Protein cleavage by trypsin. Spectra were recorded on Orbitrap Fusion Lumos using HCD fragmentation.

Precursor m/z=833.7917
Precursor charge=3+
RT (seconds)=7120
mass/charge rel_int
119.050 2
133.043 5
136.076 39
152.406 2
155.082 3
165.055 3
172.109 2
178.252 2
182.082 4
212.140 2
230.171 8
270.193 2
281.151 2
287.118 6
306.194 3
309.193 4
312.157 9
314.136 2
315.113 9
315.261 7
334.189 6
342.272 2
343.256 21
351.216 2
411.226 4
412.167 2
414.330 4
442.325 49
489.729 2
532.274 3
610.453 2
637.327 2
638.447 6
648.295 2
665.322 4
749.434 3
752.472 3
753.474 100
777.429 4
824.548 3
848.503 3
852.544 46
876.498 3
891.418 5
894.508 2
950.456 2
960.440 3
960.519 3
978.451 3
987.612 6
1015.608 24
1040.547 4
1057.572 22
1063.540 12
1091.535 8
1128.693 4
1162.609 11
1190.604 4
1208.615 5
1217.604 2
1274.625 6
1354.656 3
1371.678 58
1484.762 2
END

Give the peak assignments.
y1 +Y (182.082), y2 +V (281.151), y8 (960.519), y9 +P (1057.572), y10 +C[Carbamidomethyl] (1217.604), y11 +G (1274.625), y12 +P (1371.678), y13 +I (1484.762), b1 +[TMT6plex]-I (343.256), b2 +V (442.325), b4 +PV (638.447), b5 +D (753.474), b6 +V (852.544), b7 +Y (1015.608), b8 +I (1128.693), y9-NH3 (1040.547), y12-NH3 (1354.656), a1 (315.261), a2 (414.330), a4 (610.453), a6 (824.548), a7 (987.612), int PG (155.082), int PVD (312.157), int PES (314.136), int PGC[Carbamidomethyl] (315.113), int PPR (351.216), int VPVD (411.226), int PGC[Carbamidomethyl]P (412.167), int PGC[Carbamidomethyl]PPR (665.322), immonium C(cam) (133.043), immonium Y (136.076), tag ion (230.171)

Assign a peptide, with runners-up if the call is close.
[TMT6plex]-IVPVDVYIPGC[Carbamidomethyl]PPRPESLVY - near certain, 99%